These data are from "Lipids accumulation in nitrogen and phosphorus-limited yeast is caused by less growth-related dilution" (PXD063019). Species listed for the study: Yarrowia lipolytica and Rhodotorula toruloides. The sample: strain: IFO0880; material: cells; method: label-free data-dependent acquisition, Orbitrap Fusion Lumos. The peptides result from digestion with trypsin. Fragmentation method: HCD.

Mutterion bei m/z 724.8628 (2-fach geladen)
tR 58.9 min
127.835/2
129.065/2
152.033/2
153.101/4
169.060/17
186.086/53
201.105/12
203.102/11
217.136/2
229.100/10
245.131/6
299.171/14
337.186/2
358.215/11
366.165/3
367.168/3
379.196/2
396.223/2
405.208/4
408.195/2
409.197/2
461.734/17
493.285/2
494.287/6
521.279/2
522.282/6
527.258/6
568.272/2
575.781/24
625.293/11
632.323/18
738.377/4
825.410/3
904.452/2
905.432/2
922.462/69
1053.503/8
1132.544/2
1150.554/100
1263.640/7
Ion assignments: 405.21: y4; 568.27: y5 +Y; 625.29: y6 +G; 738.38: y7 +I; 825.41: y8 +S; 922.46: y9 +P; 461.73: y9++; 1053.50: y10 +M; 1150.55: y11 +P; 575.78: y11++; 1263.64: y12 +L; 632.32: y12++; 186.09: b2 +GQ; 299.17: b3 +L; 396.22: b4 +P; 904.45: y9-H2O; 905.43: y9-NH3; 1132.54: y11-H2O; 169.06: b2-NH3; 379.20: b4-NH3; 201.11: int. PM-CO; 229.10: int. PM
Match: GQLPMPSIGYGSNK [almost certain]
Chemical formula: C63H101N17O20S | Calculated mass: 1447.7129 Da | Explained intensity: 84% | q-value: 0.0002 | Order not fixed by the main ion series: G1-Q2, G11-K14